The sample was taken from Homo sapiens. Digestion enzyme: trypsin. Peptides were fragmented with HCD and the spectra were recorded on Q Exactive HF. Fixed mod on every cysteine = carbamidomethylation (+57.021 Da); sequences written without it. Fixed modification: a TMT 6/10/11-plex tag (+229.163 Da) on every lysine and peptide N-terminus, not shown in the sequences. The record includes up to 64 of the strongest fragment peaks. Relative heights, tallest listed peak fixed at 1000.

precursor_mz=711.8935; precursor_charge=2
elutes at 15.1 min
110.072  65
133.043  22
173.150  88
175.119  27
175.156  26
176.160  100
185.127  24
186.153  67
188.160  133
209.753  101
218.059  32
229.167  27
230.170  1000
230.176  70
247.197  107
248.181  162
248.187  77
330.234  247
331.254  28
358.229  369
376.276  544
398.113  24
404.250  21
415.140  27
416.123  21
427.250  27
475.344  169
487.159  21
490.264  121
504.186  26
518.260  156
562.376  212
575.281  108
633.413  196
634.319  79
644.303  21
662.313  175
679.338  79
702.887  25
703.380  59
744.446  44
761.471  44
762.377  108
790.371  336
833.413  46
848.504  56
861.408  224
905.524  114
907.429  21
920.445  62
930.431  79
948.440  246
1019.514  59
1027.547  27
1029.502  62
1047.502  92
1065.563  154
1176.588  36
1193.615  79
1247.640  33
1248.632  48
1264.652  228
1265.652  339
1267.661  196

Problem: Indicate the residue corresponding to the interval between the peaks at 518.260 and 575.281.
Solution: Gap of 57.021 observed, consistent with residue mass 57.021 for glycine (G).

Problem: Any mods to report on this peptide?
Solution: No, none to report.

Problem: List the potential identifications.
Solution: QCGSQASVK [99%]

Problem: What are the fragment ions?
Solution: 376.276 (y1), 475.344 (y2), 562.376 (y3), 633.413 (y4), 761.471 (y5), 848.504 (y6), 905.524 (y7), 1065.563 (y8), 358.229 (b1), 518.260 (b2), 575.281 (b3), 662.313 (b4), 790.371 (b5), 861.408 (b6), 948.440 (b7), 1047.502 (b8), 744.446 (y5-NH3), 644.303 (b4-H2O), 930.431 (b7-H2O), 1029.502 (b8-H2O), 330.234 (a1), 490.264 (a2), 634.319 (a4), 762.377 (a5), 833.413 (a6), 920.445 (a7), 1019.514 (a8), 702.887 (p-H2O 2+), 703.380 (p-NH3 2+), 218.059 (internal CG), 133.043 (Imm-C(cam)), 230.170 (tag ion)

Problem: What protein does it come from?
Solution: Conserved oligomeric Golgi complex subunit 2 (COG2, Q14746), residues 357 to 365.

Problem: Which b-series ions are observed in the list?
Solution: b1, b2, b3, b4, b5, b6, b7 and b8.

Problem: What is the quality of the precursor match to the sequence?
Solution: Error +1.5 ppm vs. calculated m/z 711.8924.